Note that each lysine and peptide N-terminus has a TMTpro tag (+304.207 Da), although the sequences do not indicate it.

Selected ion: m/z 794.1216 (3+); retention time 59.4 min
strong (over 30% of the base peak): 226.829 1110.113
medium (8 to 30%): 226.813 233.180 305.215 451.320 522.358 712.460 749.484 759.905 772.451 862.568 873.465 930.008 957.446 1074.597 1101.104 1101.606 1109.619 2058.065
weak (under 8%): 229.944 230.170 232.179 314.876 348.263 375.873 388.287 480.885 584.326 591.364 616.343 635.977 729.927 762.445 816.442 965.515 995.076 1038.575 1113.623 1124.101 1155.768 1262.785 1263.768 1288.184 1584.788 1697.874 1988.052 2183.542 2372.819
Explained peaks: 451.32 is y1, 759.91 is b8++, 522.36 is y2, 873.47 is b10++, 712.46 is y7++, 930.01 is b11++, 749.48 is y4, 862.57 is y5, 305.22 is intact tag, 957.45 is b6, 816.44 is b9++
Putative peptide: SGYTEDEKLNIAK
Conf.: 99%
Not ruled out: none
Modifications: only the fixed ones
Molecular formula: C87[13C]21H177N19[15N]6O33
Precursor mass error: -1.6 ppm
Explained intensity: 26%
Peptide ends: one end was not made by the enzyme

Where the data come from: Proteins were subjected to digestion with trypsin. What were the spectra measured on? Orbitrap Fusion Lumos.